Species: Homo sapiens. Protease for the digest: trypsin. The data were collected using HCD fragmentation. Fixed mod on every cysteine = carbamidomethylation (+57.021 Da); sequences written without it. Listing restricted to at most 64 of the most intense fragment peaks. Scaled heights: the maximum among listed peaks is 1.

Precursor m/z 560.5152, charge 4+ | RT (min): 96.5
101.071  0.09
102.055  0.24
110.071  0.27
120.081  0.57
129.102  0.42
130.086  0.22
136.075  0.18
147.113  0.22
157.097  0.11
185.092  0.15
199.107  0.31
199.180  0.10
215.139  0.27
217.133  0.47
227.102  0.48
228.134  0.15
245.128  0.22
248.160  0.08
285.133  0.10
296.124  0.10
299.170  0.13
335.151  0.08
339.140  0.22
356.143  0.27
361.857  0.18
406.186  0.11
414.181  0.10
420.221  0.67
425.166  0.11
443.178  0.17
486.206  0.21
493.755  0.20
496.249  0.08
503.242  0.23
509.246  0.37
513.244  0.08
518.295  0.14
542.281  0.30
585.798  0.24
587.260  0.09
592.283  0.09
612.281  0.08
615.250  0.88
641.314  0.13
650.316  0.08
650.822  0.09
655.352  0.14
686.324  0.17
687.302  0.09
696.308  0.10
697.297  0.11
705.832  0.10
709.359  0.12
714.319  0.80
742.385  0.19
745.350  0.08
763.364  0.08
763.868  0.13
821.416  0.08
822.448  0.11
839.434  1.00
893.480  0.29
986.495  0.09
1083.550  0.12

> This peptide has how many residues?
20 residues long.

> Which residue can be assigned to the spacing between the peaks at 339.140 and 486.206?
gap=147.066; residue=phenylalanine (F); residue mass=147.068

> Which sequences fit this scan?
  NSHFEVPEESPFPSHAQATK, high, 99%

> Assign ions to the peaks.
{"147.113": "y1", "248.160": "y2", "518.295": "y5", "655.352": "y6", "742.385": "y7", "839.434": "y8", "420.221": "y8++", "986.495": "y9", "493.755": "y9++", "1083.550": "y10", "542.281": "y10++", "361.857": "y10+++", "585.798": "y11++", "650.316": "y12++", "763.364": "y14++", "509.246": "y14+++", "339.140": "b3", "486.206": "b4", "615.250": "b5", "714.319": "b6", "406.186": "b7++", "129.102": "y1-H2O", "130.086": "y1-NH3", "821.416": "y8-H2O", "641.314": "y12-H2O++", "705.832": "y13-H2O++", "696.308": "b6-H2O", "697.297": "b6-NH3", "686.324": "a6", "157.097": "int(SP-CO)", "185.092": "int(SP)", "199.107": "int(PE-CO)", "217.133": "int(PF-CO)", "227.102": "int(PE)", "245.128": "int(PF)", "285.133": "int(HF)", "356.143": "int(PEE)", "443.178": "int(PEES)", "513.244": "int(HFEV)", "592.283": "int(PSHAQA)", "101.071": "immonium Q", "102.055": "immonium E", "110.071": "immonium H", "120.081": "immonium F", "650.822": "y12++ isotope", "763.868": "y14++ isotope"}

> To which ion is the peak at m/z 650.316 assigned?
Identity of m/z 650.316: y12++ - the last 12 residues (ESPFPSHAQATK), charge 2+.

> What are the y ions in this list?
y1, y2, y5, y6, y7, y8, y9, y10, y11, y12 and y14.